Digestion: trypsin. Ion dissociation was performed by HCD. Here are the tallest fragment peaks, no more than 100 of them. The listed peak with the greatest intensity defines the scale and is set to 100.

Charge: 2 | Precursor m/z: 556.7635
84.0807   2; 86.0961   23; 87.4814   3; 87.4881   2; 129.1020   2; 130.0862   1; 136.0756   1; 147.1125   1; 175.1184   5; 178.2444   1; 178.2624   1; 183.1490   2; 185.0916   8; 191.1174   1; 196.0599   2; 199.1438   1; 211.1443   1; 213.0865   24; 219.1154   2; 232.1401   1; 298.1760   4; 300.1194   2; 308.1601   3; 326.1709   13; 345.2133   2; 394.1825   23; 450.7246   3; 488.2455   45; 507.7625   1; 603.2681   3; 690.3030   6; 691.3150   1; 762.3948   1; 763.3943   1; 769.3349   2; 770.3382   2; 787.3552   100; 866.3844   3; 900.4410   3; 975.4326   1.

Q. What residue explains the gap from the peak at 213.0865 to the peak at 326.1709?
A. The difference is 113.0844, which corresponds to leucine or isoleucine (L/I), residue mass 113.0841.

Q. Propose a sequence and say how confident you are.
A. DPIPSDPSER 99%

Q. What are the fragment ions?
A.
86.0961: immonium L/I
175.1184: y1+
183.1490: int(PI-CO)
185.0916: a2+
211.1443: int(PI)
213.0865: b2+
298.1760: a3+
300.1194: int(PSD)
308.1601: b3-H2O+
326.1709: b3+
394.1825: y7++
450.7246: y8++
488.2455: y4+
603.2681: y5+
690.3030: y6+
787.3552: y7+
900.4410: y8+

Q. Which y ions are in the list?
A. y1, y4, y5, y6, y7 and y8.

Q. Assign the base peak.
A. That's y7+ at m/z 787.3552, in other words the last 7 residues (PSDPSER), charge 1+.

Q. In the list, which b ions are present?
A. b2 and b3.